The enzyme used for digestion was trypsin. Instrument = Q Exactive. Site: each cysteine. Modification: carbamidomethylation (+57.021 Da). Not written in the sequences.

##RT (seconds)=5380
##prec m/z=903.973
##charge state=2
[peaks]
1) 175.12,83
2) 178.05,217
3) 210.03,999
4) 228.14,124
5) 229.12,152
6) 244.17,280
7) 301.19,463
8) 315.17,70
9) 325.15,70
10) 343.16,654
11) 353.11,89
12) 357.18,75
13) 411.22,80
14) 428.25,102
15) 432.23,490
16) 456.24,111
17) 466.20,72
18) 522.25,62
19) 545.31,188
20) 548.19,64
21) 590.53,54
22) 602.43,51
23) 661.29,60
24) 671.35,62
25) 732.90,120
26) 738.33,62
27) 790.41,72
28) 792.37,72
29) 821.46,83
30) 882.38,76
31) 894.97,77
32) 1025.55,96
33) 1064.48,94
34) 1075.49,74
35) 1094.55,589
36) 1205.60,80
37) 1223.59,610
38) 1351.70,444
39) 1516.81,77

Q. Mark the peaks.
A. 228.14 b3, 229.12 internal LD, 244.17 y2, 301.19 y3, 315.17 a4, 325.15 b4-H2O, 343.16 b4, 428.25 a5, 432.23 y4, 456.24 b5, 545.31 y5, 732.90 y13²⁺, 790.41 y14²⁺, 821.46 y7, 894.97 p-H2O²⁺, 1094.55 y10, 1205.60 y11-H2O, 1223.59 y11, 1351.70 y12

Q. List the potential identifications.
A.
  GGLDLKEGTDYLIMGPK [99%]

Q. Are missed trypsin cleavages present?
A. No cut occurred after K6, so the count is 1.

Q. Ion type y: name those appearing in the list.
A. y2, y3, y4, y5, y7, y10, y11, y12, y13 and y14.

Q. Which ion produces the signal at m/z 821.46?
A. m/z 821.46 is assigned as y7, that is, the last 7 residues (YLIMGPK), charge 1+.

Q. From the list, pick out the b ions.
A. b3, b4 and b5.